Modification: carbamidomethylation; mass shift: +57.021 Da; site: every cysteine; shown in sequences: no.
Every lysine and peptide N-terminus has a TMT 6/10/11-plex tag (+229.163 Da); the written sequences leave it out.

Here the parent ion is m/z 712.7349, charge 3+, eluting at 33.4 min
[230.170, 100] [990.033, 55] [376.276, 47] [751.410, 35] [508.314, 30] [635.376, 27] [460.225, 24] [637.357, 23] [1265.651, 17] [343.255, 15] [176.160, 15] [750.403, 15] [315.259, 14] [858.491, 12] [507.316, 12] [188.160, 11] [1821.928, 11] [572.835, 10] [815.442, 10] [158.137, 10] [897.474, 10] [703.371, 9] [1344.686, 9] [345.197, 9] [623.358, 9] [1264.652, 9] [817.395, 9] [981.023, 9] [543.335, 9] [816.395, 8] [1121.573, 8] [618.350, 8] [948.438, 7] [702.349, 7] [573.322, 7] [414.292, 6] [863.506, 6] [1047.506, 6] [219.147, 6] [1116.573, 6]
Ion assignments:
y1 +K	376.276
y2 +M	507.316
y3 +Q	635.376
y4 +D	750.403
y7 +EEI	1121.573
y11^2	897.474
b1 +I	343.255
b2 +A	414.292
b3 +E	543.335
b5^2 +KD	508.314
b6^2 +E	572.835
b7^2 +E	637.357
b9^2 +ID	751.410
b10^2 +Q	815.442
y3-NH3	618.350
a1	315.259
intact tag	230.170
Peptide matches:
* IAEKDEEIDQMK (confidence 99%)
Molecular formula: C84[13C]12H161N18[15N]3O30S; Theoretical neutral mass: 2135.1753 Da; Intensity explained: 58%; Bond coverage: 10 of 11; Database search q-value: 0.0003; Neutral mass: 2135.183 Da; Residues the ladder does not order: K4-D5

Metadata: Material from Homo sapiens was analysed. Experimental condition: run type: fraction series; material: synovial tissue; mixed groups: rheumatoid arthritis pools and osteoarthritis pools; extract: high pH reversed-phase peptide fraction. Proteolysis: trypsin. Instrument and fragmentation method: Q Exactive, HCD.